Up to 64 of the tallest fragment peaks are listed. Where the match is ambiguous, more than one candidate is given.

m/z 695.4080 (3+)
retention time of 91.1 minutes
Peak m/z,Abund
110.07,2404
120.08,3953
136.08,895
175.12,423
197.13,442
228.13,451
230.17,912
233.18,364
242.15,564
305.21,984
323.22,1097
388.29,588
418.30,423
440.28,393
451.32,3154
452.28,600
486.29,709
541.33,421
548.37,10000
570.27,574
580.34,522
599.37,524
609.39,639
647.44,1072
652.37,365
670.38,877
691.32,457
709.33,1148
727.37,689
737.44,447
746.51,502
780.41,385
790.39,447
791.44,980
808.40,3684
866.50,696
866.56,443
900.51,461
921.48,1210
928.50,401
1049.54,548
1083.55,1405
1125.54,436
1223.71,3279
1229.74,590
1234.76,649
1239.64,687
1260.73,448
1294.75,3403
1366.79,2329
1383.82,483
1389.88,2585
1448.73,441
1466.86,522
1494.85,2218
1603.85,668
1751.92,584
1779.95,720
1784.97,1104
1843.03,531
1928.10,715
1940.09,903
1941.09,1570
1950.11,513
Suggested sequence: ITVQVEPVC[Carbamidomethyl]GVGVVVPK[TMTpro] (0.99)
Modifications: carbamidomethylation on C9 and a TMTpro tag on K17
Calculated monoisotopic mass: 2083.2036 Da
Precursor error: -0.7 ppm
Bond coverage: 9 of 16
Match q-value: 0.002
Protein match: Phosphatidylinositol 4-phosphate 5-kinase type-1 gamma (Pip5k1c, Q5I6B8)
Measured neutral mass: 2083.202 Da
Fragment ions: y1 at 451.32 | y2 at 548.37 | y3 at 647.44 | y4 at 746.51 | b5 at 541.33 | b6 at 670.38 | b8 at 866.50 | b10 at 1083.55 | b12 at 1239.64 | b2-H2O at 197.13 | b6-H2O at 652.37 | internal PVC[Carbamidomethyl]GVG at 570.27 | tag ion at 305.21

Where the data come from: This one is from Rattus norvegicus. Sample conditions: material: hippocampus; time: young adult (8 weeks old at start); tmt mix: ethanol gavage and water gavage rats; fraction: 3. Proteolysis: trypsin. MS/MS acquired on Q Exactive HF.